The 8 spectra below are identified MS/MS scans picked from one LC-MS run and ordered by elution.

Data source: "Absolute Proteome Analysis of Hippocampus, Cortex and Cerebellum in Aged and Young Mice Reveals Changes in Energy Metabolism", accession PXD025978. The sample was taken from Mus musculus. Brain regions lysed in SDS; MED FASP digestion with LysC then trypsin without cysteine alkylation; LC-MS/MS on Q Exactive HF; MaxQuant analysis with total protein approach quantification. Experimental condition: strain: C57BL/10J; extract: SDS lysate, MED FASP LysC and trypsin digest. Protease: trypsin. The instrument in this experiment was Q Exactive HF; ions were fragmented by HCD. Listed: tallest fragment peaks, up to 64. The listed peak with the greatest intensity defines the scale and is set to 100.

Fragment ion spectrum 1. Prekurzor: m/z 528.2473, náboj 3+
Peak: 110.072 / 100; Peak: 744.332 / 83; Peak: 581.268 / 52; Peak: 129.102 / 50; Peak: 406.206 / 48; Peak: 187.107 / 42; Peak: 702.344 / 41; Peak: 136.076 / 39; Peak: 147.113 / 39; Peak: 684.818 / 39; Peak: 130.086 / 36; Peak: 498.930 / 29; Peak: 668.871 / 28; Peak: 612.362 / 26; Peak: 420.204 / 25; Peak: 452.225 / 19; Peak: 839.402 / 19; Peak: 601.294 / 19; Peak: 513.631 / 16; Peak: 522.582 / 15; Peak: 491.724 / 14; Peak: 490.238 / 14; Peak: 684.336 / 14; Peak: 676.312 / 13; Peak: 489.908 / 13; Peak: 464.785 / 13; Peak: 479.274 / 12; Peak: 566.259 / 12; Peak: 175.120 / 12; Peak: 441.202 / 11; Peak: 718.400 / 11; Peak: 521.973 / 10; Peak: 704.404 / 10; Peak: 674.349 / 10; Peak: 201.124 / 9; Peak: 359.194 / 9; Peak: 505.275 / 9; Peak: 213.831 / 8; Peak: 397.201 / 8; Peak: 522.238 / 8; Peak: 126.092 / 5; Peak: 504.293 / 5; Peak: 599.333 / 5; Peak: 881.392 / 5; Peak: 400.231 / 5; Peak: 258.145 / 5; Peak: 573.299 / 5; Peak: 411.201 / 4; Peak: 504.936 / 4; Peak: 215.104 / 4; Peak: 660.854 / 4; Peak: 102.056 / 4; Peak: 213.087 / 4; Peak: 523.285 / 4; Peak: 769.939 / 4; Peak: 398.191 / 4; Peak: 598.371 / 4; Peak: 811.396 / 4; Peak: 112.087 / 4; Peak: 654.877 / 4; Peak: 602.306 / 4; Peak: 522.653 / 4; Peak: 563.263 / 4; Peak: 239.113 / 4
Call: DVTRETHYENYR (confidence 0.99)
Calculated monoisotopic mass: 1581.7172 Da
Mass error: +1.8 ppm
Order taken from the database: T3-E5, N10-Y11
Peaks accounted for: 102.056 imm(E) | 110.072 imm(H) | 112.087 imm(R-NH3) | 136.076 imm(Y) | 175.120 y1 | 187.107 a2 | 201.124 internal VT | 215.104 b2 | 239.113 internal TH | 411.201 b7-H2O++ | 420.204 b7++ | 441.202 y6++ | 452.225 y3 | 489.908 y11+++ | 490.238 y11+++ M+1 | 491.724 y7++ | 522.238 parent-H2O+++ | 563.263 y4-H2O | 566.259 b9++ | 573.299 a5 | 581.268 y4 | 601.294 b5 | 674.349 a6 | 676.312 y10-NH3++ | 684.336 b6-H2O | 684.818 y10++ | 702.344 b6 | 744.332 y5 | 839.402 b7 | 881.392 y6

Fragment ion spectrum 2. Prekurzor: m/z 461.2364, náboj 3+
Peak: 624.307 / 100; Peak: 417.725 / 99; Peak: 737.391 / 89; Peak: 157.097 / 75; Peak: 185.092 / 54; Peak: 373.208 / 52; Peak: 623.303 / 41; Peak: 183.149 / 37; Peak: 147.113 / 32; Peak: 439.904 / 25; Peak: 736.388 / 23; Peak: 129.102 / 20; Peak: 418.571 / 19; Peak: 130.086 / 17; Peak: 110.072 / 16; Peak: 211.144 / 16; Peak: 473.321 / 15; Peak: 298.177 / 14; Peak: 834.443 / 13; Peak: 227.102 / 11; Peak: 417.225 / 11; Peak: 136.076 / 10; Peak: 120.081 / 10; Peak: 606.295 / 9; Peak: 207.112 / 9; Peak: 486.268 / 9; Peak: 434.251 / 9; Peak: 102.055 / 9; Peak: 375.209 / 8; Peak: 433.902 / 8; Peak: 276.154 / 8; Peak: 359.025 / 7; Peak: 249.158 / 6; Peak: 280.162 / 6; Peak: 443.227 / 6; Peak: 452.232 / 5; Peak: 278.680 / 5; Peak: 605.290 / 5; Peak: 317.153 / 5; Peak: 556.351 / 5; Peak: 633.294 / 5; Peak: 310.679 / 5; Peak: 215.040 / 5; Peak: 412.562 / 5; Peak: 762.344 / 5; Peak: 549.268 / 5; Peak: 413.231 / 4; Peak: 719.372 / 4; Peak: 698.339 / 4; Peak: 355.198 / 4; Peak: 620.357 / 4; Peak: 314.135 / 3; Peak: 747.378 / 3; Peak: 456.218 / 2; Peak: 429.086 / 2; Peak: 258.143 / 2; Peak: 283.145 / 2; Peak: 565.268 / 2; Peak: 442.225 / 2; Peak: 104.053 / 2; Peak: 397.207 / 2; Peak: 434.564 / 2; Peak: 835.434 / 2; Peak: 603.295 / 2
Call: LRSEM[Oxidation]EM[Oxidation]GLRK (confidence 0.90)
Calculated monoisotopic mass: 1380.6854 Da
Mass error: +1.5 ppm
Order taken from the database: L1-E4, G8-R10
Peaks accounted for: 102.055 imm(E) | 104.053 imm(M) | 129.102 y1-H2O | 130.086 y1-NH3 | 147.113 y1 | 278.680 y5-CH4SO++ | 310.679 y5++ | 317.153 b5++ | 375.209 y6++ | 439.904 parent-CH4SO+++ | 473.321 y4 | 486.268 b4 | 620.357 y5 | 633.294 b5 | 762.344 b6

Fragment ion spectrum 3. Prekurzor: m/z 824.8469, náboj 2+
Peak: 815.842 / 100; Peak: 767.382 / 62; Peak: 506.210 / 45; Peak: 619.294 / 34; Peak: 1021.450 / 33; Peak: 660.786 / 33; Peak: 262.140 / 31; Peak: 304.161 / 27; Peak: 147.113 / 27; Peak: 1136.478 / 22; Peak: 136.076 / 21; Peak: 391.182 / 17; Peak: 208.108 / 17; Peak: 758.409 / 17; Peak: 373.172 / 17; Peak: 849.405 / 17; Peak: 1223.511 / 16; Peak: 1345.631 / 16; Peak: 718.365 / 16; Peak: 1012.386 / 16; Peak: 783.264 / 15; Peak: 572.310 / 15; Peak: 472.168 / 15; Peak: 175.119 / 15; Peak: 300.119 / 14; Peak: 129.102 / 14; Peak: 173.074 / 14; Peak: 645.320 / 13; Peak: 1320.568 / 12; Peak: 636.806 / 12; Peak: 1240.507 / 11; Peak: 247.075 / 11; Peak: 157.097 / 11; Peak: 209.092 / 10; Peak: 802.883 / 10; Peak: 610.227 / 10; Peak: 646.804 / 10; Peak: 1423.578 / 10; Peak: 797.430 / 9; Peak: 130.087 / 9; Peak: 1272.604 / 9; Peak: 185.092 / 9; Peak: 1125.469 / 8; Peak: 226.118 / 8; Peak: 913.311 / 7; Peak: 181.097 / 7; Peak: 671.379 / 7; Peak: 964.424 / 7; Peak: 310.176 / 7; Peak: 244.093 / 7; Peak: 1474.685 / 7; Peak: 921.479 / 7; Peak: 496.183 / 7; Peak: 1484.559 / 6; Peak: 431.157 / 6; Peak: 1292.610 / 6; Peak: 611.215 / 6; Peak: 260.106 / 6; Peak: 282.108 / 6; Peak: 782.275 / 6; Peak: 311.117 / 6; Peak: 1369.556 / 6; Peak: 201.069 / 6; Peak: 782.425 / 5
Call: QPCPSDGDMVIDEDK (confidence 0.99)
Calculated monoisotopic mass: 1647.6756 Da
Mass error: +2.2 ppm
Order taken from the database: Q1-P2
Peaks accounted for: 129.102 y1-H2O | 130.087 y1-NH3 | 147.113 y1 | 157.097 internal PS-CO | 173.074 internal PC-CO | 185.092 internal PS | 201.069 internal PC | 208.108 b2-H2O | 209.092 b2-NH3 | 226.118 b2 | 247.075 internal DM | 262.140 y2 | 282.108 internal PSD-H2O | 300.119 internal PSD | 311.117 b3-H2O | 373.172 y3-H2O | 391.182 y3 | 472.168 internal PSDGD | 496.183 b5-NH3 | 506.210 y4 | 610.227 b6-H2O | 611.215 b6-NH3 | 619.294 y5 | 660.786 y12++ | 718.365 y6 | 782.275 b8-H2O | 783.264 b8-NH3 | 815.842 parent-H2O++ | 849.405 y7 | 913.311 b9-H2O | 964.424 y8 | 1012.386 b10-H2O | 1021.450 y9 | 1125.469 b11-H2O | 1136.478 y10 | 1223.511 y11 | 1240.507 b12-H2O | 1320.568 y12 | 1423.578 y13 | 1484.559 b14-H2O

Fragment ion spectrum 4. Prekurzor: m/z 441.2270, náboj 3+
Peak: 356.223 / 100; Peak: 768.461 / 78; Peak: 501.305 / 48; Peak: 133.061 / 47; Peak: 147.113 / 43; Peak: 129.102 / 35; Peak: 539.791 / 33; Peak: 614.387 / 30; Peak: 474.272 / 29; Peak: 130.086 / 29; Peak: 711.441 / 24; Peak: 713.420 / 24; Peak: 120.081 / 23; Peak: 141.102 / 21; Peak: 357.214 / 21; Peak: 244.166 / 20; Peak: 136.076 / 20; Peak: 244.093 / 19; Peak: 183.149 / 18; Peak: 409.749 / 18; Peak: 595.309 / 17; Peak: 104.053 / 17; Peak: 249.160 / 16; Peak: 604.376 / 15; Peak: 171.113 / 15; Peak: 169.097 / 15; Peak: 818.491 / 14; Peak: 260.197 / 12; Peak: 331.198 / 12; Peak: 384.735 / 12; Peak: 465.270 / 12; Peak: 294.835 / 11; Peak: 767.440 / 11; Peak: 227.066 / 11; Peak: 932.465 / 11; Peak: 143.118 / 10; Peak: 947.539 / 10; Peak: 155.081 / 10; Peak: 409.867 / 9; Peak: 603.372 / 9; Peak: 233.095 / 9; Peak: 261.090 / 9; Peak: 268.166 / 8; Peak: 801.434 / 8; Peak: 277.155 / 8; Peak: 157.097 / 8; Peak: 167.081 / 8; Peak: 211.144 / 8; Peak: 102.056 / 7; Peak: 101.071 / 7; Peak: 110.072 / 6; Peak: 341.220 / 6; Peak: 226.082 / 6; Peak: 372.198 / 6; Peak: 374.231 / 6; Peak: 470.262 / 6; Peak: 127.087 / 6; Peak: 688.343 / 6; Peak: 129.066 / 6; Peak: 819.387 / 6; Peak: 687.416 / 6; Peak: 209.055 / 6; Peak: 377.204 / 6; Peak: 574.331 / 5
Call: DQMEAVRTMLK (confidence 0.99)
Calculated monoisotopic mass: 1320.6530 Da
Mass error: +4.7 ppm
Order taken from the database: D1-Q2, V6-M9
Peaks accounted for: 101.071 imm(Q) | 102.056 imm(E) | 104.053 imm(M) | 129.102 y1-H2O | 130.086 y1-NH3 | 147.113 y1 | 226.082 b2-H2O | 227.066 b2-NH3 | 244.093 b2 | 260.197 y2 | 374.231 y6++ | 409.749 y7++ | 465.270 y8-H2O++ | 474.272 y8++ | 539.791 y9++ | 595.309 y10-NH3++ | 818.491 y7 | 947.539 y8

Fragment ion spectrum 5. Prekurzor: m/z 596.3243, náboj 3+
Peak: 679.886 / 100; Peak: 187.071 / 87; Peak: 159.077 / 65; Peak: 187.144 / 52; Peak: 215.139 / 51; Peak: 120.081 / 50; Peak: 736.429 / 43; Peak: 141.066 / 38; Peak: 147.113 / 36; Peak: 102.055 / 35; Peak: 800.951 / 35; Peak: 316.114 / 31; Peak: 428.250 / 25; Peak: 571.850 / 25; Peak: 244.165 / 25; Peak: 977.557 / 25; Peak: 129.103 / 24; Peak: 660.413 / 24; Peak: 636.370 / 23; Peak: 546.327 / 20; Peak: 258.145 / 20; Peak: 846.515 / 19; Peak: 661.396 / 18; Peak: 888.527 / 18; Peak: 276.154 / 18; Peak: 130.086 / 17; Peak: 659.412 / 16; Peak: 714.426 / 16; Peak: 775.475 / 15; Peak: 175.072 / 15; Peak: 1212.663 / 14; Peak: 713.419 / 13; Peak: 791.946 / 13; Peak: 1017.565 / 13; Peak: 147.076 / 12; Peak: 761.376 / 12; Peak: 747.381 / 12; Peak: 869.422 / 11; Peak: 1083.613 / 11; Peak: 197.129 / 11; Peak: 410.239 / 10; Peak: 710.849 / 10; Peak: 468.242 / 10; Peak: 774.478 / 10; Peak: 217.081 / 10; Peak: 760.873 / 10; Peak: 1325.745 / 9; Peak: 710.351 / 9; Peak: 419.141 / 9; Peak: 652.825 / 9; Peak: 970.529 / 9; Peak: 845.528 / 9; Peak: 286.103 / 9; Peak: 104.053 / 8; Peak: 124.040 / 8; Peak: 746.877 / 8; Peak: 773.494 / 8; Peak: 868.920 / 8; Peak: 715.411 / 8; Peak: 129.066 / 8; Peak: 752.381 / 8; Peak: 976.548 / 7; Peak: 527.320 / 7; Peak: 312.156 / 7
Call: GEELSEANVRLSLLEK (confidence 0.90)
Calculated monoisotopic mass: 1785.9472 Da
Mass error: +2.1 ppm
Order taken from the database: G1-E2, A7-L14
Peaks accounted for: 102.055 imm(E) | 129.103 y1-H2O | 130.086 y1-NH3 | 147.113 y1 | 159.077 a2 | 187.071 b2 | 258.145 y2-H2O | 276.154 y2 | 316.114 b3 | 527.320 y9-H2O++ | 571.850 y10++ | 636.370 y11++ | 679.886 y12++ | 736.429 y13++ | 791.946 y14-H2O++ | 800.951 y14++

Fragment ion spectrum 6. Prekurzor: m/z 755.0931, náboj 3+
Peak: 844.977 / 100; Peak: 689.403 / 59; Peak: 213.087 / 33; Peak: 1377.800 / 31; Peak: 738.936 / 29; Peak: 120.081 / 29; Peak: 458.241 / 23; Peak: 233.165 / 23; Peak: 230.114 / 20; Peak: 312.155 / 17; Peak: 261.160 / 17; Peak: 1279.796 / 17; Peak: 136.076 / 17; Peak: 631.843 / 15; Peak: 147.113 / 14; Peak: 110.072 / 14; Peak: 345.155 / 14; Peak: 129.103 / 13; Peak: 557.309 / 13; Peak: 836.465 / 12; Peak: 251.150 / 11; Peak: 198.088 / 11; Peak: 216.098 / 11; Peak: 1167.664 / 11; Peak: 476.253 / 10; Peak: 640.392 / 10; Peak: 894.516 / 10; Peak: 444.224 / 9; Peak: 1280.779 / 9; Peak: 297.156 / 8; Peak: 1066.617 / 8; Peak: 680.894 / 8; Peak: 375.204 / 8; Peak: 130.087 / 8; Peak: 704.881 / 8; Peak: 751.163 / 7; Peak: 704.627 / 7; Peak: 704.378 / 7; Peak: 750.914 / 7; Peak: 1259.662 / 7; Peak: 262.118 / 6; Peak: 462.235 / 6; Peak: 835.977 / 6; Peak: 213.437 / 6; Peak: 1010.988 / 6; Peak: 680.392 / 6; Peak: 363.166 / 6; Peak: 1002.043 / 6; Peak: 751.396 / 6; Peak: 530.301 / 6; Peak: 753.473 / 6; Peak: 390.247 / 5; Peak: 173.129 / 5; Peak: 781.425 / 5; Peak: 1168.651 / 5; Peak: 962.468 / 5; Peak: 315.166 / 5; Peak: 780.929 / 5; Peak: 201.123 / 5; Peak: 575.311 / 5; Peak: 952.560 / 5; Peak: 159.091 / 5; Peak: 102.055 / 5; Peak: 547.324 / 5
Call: IFNTVPDVPLTNAQLHLSRK (confidence 0.99)
Calculated monoisotopic mass: 2262.2485 Da
Mass error: +4.0 ppm
Order taken from the database: I1-F2, P6-D7, P9-L10, A13-Q14, H16-L17, S18-R19
Peaks accounted for: 110.072 imm(H) | 120.081 imm(F) | 129.103 y1-H2O | 130.087 y1-NH3 | 147.113 y1 | 173.129 internal TV-CO | 198.088 internal NT-H2O | 201.123 internal TV | 213.087 internal PD | 216.098 internal NT | 233.165 a2 | 251.150 internal LH | 261.160 b2 | 262.118 internal FN | 297.156 internal NTV-H2O | 312.155 internal VPD | 315.166 internal NTV | 345.155 internal FNT-H2O | 363.166 internal FNT | 375.204 b3 | 390.247 y3 | 458.241 b4-H2O | 462.235 internal FNTV | 476.253 b4 | 557.309 b5-H2O | 640.392 y5 | 680.392 y12-H2O++ | 680.894 y12-NH3++ | 689.403 y12++ | 738.936 y13++ | 753.473 y6 | 835.977 y15-H2O++ | 836.465 y15-NH3++ | 844.977 y15++ | 894.516 y16++ | 952.560 y8 | 1066.617 y9 | 1167.664 y10 | 1377.800 y12

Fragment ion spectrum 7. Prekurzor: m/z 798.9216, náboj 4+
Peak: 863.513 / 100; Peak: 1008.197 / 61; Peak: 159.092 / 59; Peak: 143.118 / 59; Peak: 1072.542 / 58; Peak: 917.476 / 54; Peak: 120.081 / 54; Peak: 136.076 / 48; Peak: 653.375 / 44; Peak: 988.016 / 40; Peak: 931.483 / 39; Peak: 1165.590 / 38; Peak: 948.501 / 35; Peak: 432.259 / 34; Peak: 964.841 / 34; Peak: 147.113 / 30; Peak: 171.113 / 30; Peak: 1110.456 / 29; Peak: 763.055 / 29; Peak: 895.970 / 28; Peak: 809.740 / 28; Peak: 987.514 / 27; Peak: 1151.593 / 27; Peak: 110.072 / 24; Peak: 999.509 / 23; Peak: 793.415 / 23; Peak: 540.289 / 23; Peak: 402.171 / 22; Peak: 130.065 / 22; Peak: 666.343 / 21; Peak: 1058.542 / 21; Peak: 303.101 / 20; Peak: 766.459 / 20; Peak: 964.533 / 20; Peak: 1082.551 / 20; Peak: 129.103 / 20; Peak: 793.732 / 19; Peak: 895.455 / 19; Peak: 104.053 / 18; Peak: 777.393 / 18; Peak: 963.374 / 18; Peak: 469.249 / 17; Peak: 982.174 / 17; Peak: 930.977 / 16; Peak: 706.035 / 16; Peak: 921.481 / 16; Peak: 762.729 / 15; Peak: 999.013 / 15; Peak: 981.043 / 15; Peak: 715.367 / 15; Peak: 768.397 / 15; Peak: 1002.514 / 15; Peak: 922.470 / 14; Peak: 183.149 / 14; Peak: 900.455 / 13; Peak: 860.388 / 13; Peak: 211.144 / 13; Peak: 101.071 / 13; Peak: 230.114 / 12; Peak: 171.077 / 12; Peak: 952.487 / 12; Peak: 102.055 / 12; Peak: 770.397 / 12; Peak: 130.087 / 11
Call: AVMEALREEGFPIRPHYFWPLLAGHQK (confidence 0.90)
Calculated monoisotopic mass: 3191.6491 Da
Mass error: +2.6 ppm
Order taken from the database: A1-V2, M3-E4, A5-E8, E9-H16, G24-Q26
Peaks accounted for: 101.071 imm(Q) | 102.055 imm(E) | 104.053 imm(M) | 110.072 imm(H) | 120.081 imm(F) | 129.103 y1-H2O | 130.087 y1-NH3 | 136.076 imm(Y) | 143.118 a2 | 147.113 y1 | 159.092 imm(W) | 171.113 b2 | 183.149 internal PI-CO | 211.144 internal PI | 432.259 y8++ | 469.249 y4 | 540.289 y5 | 653.375 y6 | 666.343 b17+++ | 715.367 b18+++ | 766.459 y7 | 777.393 b19+++ | 809.740 b20+++ | 863.513 y8 | 900.455 b8 | 917.476 b16++ | 921.481 y23+++ | 999.013 b17++ | 999.509 b17++ M+1 | 1008.197 y25+++ | 1072.542 b18++ | 1165.590 b19++

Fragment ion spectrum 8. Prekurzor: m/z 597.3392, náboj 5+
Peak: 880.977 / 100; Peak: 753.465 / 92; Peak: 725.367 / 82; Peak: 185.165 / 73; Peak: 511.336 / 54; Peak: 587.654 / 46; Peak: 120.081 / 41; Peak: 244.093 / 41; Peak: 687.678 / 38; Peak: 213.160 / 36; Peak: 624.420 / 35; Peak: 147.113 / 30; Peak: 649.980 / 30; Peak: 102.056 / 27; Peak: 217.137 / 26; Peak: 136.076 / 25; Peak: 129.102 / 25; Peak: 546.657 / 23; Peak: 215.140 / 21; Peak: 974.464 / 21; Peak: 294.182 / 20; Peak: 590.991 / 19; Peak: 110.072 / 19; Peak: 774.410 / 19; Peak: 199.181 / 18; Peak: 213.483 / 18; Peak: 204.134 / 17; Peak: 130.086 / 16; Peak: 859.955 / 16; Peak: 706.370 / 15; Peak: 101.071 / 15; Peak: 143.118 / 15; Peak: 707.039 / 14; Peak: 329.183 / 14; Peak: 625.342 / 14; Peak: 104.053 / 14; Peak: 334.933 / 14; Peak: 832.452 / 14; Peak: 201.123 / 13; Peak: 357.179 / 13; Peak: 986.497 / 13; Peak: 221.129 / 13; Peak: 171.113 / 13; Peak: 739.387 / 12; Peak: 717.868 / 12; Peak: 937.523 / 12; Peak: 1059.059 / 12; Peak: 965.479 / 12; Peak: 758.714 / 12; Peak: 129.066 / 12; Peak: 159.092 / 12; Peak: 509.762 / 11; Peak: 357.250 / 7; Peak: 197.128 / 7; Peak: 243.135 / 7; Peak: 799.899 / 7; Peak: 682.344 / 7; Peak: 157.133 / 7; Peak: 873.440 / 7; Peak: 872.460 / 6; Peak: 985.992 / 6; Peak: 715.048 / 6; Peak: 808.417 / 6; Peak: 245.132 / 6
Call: RIAVALEIGADLPSNHVIDRWLGEPIK (confidence 0.90)
Calculated monoisotopic mass: 2981.6451 Da
Mass error: +4.9 ppm
Order taken from the database: R1-A5, G9-D11, S14-E24, P25-I26
Peaks accounted for: 102.056 imm(E) | 110.072 imm(H) | 129.102 y1-H2O | 130.086 y1-NH3 | 147.113 y1 | 159.092 imm(W) | 244.093 internal GAD | 357.179 internal IGAD | 357.250 y3 | 511.336 b5 | 587.654 y15+++ | 624.420 b6 | 753.465 b7 | 832.452 y14++ | 872.460 y15-NH3++ | 880.977 y15++ | 937.523 y16++ | 1059.059 y19++